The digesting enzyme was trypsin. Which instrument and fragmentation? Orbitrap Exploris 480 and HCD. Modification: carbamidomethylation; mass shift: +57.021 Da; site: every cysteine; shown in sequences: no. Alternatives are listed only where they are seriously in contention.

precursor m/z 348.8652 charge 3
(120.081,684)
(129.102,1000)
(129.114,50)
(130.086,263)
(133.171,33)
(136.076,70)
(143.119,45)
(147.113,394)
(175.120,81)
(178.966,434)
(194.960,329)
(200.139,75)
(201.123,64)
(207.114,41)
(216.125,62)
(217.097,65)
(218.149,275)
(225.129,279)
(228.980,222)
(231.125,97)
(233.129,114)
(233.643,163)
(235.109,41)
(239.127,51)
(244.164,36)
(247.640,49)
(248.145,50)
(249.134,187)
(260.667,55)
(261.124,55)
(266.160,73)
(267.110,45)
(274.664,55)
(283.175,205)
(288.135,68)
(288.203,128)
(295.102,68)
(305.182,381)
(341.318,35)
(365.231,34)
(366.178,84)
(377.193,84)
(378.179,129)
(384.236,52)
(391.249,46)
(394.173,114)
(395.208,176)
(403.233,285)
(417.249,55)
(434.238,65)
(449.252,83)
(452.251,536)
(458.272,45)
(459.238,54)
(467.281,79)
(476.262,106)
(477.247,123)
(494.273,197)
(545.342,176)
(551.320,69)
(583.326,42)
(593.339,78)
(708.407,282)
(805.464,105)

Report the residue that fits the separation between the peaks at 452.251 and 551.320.
It works out to 99.069, which fits valine (V) (residue mass 99.068).

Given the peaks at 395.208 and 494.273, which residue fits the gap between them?
The distance between the peaks is 99.065, which fits the residue mass of valine (V), 99.068.

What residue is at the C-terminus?
Lysine (K)

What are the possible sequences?
KHEVVFSAK - confident

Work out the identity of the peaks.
[(120.081, "immonium F"), (129.102, "y1-H2O"), (130.086, "y1-NH3"), (147.113, "y1"), (200.139, "y2-H2O"), (201.123, "y2-NH3"), (207.114, "FS-CO internal"), (217.097, "FS-H2O internal"), (218.149, "y2"), (235.109, "FS internal"), (239.127, "b4-NH3 2+"), (247.640, "b4 2+"), (249.134, "b2-NH3"), (266.160, "b2"), (267.110, "HE internal"), (305.182, "y3"), (366.178, "HEV internal"), (377.193, "b3-H2O"), (378.179, "b3-NH3"), (395.208, "b3"), (434.238, "y4-H2O"), (452.251, "y4"), (476.262, "b4-H2O"), (477.247, "b4-NH3"), (494.273, "b4"), (551.320, "y5"), (593.339, "b5")]

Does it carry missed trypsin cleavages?
Total missed: 1 (after K1).